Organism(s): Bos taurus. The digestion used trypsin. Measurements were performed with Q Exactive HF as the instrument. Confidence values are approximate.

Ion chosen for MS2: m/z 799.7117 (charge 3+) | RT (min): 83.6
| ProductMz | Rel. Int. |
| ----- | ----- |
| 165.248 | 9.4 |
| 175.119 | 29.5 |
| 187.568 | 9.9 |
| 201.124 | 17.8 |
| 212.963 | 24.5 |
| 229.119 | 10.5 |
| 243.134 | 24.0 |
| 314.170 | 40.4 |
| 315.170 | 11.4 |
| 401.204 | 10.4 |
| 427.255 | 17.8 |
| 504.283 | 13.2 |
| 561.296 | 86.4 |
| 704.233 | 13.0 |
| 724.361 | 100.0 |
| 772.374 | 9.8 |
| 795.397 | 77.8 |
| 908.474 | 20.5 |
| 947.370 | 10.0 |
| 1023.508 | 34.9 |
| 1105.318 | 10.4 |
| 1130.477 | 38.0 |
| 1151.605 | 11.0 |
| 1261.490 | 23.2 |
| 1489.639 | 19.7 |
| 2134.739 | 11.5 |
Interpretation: LEAITDEENDMLDLAYGLTDR
Probability: 99%
Next best: none found
PTMs: none
Cleavages seen: 12 of 20
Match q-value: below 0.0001
Source protein: Adrenodoxin, mitochondrial (FDX1, P00257)
Protein positions: 125-145
Species: Bos taurus
Measured neutral mass: 2396.113 Da
Order not fixed by the main ion series: L1-E2, T5-E7, E8-D10, M11-L12, L18-D20
Interpreted peaks:
ion	m/z
y1	175.119
internal LD-CO	201.124
internal LD	229.119
b2	243.134
b3	314.170
internal AITD	401.204
b4	427.255
y4	504.283
y5	561.296
y6	724.361
b7	772.374
y7	795.397
y8	908.474
y9	1023.508
b10	1130.477
b13	1489.639